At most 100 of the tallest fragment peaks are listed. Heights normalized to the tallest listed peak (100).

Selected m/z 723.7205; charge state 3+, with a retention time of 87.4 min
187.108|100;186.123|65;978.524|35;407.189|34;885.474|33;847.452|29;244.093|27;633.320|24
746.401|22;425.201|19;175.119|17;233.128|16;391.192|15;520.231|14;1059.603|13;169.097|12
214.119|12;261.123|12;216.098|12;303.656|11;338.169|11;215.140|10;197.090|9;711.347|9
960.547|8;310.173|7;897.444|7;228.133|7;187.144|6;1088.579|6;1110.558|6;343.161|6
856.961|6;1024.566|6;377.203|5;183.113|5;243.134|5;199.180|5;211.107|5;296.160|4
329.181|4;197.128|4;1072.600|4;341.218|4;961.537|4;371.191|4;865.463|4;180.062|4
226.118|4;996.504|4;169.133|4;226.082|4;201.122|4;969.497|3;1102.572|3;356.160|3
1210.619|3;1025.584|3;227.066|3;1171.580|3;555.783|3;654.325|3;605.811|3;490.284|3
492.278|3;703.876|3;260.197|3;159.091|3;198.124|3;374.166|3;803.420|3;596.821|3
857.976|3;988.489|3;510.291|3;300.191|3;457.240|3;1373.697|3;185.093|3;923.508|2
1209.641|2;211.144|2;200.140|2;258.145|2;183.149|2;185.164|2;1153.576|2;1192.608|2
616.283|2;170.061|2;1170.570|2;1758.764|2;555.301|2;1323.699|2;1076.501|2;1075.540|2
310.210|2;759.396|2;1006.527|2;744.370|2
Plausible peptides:
- NVK[Carboxymethyl]GPVREGDVLTLLESER	moderate, 75%
- something unlisted	very low, 25%
Fragment annotation:
ion	m/z
y1+	175.119
a2+	186.123
b2-NH3+	197.090
b2+	214.119
y3-NH3+	374.166
y3+	391.192
b4+	457.240
y4+	520.231
b10++	555.783
y5+	633.320
int(PVREGD)	654.325
b13-NH3++	703.876
y6+	746.401
y7+	847.452
y15++	856.961
y16++	885.474
y8+	960.547
y17++	978.524
y9+	1059.603
b10+	1110.558
b11-NH3+	1192.608

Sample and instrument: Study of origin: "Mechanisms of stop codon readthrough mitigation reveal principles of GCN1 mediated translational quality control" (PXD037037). Species in the dataset: Caenorhabditis elegans and Homo sapiens. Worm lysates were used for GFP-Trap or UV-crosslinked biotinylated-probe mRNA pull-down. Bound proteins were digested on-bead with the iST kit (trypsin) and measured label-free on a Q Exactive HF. The protease here was trypsin. The peptide ions were fragmented by HCD; the mass spectrometer was Q Exactive HF.